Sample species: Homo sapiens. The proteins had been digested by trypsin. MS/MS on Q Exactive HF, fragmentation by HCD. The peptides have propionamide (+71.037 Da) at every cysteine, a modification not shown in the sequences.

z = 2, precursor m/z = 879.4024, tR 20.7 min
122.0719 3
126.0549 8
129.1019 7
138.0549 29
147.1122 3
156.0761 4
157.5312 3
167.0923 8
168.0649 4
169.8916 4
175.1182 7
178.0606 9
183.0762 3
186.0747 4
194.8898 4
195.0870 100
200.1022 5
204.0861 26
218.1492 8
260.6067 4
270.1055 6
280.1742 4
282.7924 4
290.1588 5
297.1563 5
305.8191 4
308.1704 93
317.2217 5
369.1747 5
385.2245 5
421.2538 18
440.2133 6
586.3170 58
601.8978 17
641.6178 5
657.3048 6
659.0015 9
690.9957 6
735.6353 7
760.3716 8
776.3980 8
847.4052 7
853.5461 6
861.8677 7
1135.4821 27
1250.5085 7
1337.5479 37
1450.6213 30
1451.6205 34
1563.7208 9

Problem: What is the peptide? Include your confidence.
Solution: GHIISDGGCSCPGDVAK
Probability correct: 99%

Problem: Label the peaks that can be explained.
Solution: 129.1019 y1-H2O; 147.1122 y1; 167.0923 a2; 195.0870 b2; 218.1492 y2; 270.1055 int PGD; 280.1742 a3; 290.1588 b3-H2O; 308.1704 b3; 369.1747 int PGDV; 421.2538 b4; 440.2133 int PGDVA; 586.3170 y6; 1135.4821 y11; 1250.5085 y12; 1337.5479 y13; 1450.6213 y14; 1451.6205 y14 iso1; 1563.7208 y15

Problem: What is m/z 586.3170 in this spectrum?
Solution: The identity of the m/z 586.3170 peak is y6: the last 6 residues (PGDVAK), charge 1+.

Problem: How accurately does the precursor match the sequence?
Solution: Since the calculated m/z is 879.4009, the error works out to +1.7 ppm.